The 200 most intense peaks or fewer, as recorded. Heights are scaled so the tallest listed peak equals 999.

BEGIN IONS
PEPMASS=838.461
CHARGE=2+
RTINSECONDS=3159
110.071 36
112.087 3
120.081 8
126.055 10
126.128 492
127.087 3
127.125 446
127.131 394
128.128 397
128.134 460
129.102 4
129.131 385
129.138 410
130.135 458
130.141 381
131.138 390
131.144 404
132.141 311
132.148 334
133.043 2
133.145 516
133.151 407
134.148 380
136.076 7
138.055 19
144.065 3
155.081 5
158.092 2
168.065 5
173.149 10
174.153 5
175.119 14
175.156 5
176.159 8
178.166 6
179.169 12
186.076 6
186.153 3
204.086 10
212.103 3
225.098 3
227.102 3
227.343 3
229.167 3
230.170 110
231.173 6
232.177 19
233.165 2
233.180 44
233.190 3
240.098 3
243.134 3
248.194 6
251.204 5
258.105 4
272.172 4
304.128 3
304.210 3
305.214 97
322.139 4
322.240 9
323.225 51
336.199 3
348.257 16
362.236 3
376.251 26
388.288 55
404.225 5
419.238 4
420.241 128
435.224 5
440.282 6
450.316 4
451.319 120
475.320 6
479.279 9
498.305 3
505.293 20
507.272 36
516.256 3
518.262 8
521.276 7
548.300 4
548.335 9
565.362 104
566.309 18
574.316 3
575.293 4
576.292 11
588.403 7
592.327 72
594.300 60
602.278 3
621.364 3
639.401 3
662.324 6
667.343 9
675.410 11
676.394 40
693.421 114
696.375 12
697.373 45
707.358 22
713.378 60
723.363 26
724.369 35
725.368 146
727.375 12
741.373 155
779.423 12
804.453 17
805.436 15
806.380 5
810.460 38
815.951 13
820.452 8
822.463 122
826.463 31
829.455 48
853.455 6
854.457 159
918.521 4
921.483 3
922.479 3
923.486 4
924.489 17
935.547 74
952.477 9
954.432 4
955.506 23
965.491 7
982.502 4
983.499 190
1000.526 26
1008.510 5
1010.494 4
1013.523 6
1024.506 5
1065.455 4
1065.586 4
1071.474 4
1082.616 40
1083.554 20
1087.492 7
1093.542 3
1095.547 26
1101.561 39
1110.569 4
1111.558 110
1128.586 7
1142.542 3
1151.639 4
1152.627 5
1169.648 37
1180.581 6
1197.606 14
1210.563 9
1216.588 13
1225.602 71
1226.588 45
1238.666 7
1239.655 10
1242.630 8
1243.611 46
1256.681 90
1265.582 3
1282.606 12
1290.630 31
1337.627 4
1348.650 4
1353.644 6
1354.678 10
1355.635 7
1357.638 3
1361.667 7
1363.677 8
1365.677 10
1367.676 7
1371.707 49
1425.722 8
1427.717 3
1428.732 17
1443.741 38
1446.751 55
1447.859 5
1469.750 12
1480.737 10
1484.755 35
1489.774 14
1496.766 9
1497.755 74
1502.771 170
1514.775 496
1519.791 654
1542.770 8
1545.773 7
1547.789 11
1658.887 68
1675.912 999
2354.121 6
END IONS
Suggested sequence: [TMTpro]-N[Deamidated]SSFLEQNK[TMTpro] (prob. 99%)
Modifications: a TMTpro tag on the N-terminus, deamidation on N1 and a TMTpro tag on K9
Monoisotopic mass: 1674.9074 Da
Intensity explained: 75%
Bonds covered: 8 of 8
Species: Rattus norvegicus
Neutral mass: 1674.907 Da
Peak identities:
mz,ion
1675.912,prec
133.145,reporter ion
126.128,reporter ion
128.134,reporter ion
130.135,reporter ion
127.125,reporter ion
129.138,reporter ion
133.151,reporter ion
131.144,reporter ion
128.128,reporter ion
127.131,reporter ion
131.138,reporter ion
129.131,reporter ion
130.141,reporter ion
134.148,reporter ion
132.148,reporter ion
132.141,reporter ion
983.499,b6
854.457,b5
741.373,b4
420.241,b1
822.463,y4
451.319,y1
693.421,y3
1111.558,b7
565.362,y2
305.214,intact tag
1256.681,y8
935.547,y5
1225.602,b8
594.300,b3
713.378,a4
829.455,prec-H2O²⁺
1082.616,y6
676.394,y3-NH3
1169.648,y7
507.272,b2
826.463,a5
723.363,b4-H2O
955.506,a6
566.309,a3
804.453,y4-H2O
805.436,y4-NH3
1197.606,a8
675.410,y3-H2O
576.292,b3-H2O
1239.655,y8-NH3
479.279,a2
548.335,y2-NH3
120.081,Imm-F
518.262,int. FLEQ
1238.666,y8-H2O
965.491,b6-H2O
435.224,int. SSFL
1152.627,y7-NH3
918.521,y5-NH3
1065.586,y6-NH3
1151.639,y7-H2O
322.139,int. SSF
1093.542,b7-H2O
304.128,int. SSF-H2O

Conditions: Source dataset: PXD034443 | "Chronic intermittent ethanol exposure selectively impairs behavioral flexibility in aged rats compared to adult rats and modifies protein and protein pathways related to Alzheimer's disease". The sample was taken from Rattus norvegicus. The sample was digested using trypsin. The measurements were made on Q Exactive HF.